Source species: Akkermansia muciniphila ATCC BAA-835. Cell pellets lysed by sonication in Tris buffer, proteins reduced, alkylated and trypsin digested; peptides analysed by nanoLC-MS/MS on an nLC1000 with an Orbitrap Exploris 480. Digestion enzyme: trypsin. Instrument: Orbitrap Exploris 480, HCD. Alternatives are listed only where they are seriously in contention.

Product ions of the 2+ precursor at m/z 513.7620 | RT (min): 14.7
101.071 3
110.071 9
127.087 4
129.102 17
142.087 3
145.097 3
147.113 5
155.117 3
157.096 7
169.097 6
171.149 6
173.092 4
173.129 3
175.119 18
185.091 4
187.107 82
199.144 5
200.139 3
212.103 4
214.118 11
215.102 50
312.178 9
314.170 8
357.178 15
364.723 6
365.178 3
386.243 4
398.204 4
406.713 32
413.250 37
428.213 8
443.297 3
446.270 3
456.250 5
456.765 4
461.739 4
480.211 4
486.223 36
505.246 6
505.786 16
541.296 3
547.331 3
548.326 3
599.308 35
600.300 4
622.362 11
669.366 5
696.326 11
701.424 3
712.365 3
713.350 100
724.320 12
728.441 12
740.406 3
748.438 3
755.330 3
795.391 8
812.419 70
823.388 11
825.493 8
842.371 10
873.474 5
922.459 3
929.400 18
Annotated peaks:
175.119,y1+ +R
312.178,y2+ +H
486.223,y3+ +C[Propionamide]
599.308,y4+ +L
713.350,y5+ +N
357.178,y5++
812.419,y6+ +V
406.713,y6++
456.250,y7++ +V
215.102,b2+ +DV
314.170,b3+ +V
428.213,b4+ +N
541.296,b5+ +L
696.326,y5-NH3+
795.391,y6-NH3+
398.204,y6-NH3++
187.107,a2+
505.246,prec-NH3++
171.149,internal VV-CO
199.144,internal VV
214.118,internal VN
110.071,imm H
Assignment: DVVNLC[Propionamide]HR
Reliability: 90%
Theoretical neutral mass: 1025.5076 Da
Precursor mass error: +1.8 ppm
Bonds covered: 7 of 7
From protein: Glycoside hydrolase family 2 sugar binding (Amuc_0290, B2UMS6)
Species: Akkermansia muciniphila
Observed mass: 1025.509 Da
Residues whose order the peaks leave open: none